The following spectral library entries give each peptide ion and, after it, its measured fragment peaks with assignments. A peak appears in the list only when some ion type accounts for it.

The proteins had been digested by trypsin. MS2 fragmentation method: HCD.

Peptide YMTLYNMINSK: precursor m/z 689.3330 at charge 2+
147.113 , 267 y1
187.145 , 328 int(TL-CO)
197.128 , 101 int(TL-H2O)
200.139 , 146 int(IN-CO)
215.139 , 132 int(TL)
228.134 , 96 int(IN)
234.146 , 109 y2
267.117 , 999 a2
278.114 , 202 int(YN)
295.111 , 315 b2
331.164 , 112 y3-NH3
348.188 , 345 y3
359.172 , 120 int(NMI)
378.149 , 241 b3-H2O
396.160 , 147 b3
409.153 , 92 int(YNM)
461.273 , 97 y4
522.235 , 77 int(LYNM)
592.312 , 216 y5
706.352 , 217 y6
869.423 , 569 y7
982.496 , 224 y8
1065.541 , 67 y9-H2O
1083.547 , 654 y9
Confidence in the match: high

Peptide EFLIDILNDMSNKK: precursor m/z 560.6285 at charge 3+
199.181 , 594 int(LI-CO)
201.124 , 999 int(ID-CO)
227.175 , 302 int(LI)
229.118 , 634 int(ID)
249.124 , 820 a2
259.108 , 243 b2-H2O
277.117 , 331 b2
342.202 , 490 int(LID)
372.190 , 269 b3-H2O
410.193 , 124 y7-NH3²⁺
475.245 , 326 y8²⁺
476.283 , 235 y4
531.783 , 266 y9²⁺
589.297 , 439 y10²⁺
607.323 , 303 y5
645.844 , 580 y11²⁺
722.351 , 223 y6
819.368 , 223 y7-NH3
836.395 , 902 y7
932.440 , 222 y8-NH3
949.481 , 763 y8
1062.563 , 184 y9
1160.564 , 141 y10-NH3
1177.572 , 345 y10
Confidence in the match: high

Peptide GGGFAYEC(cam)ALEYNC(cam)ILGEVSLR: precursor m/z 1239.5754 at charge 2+
175.120 , 345 y1
345.156 , 334 int(C(cam)AL)
362.183 , 455 a5
375.235 , 553 y3
390.174 , 322 b5
453.146 , 280 int(YEC(cam))
474.308 , 582 y4
660.366 , 999 y6
773.460 , 706 y7
842.303 , 190 b8
913.349 , 200 b9
1046.569 , 296 y9
1047.573 , 325 y9 M+1
1160.601 , 752 y10
1323.691 , 972 y11
1452.716 , 716 y12
1565.787 , 604 y13
1636.832 , 402 y14
1637.845 , 730 y14 M+1
1796.877 , 349 y15
Confidence in the match: high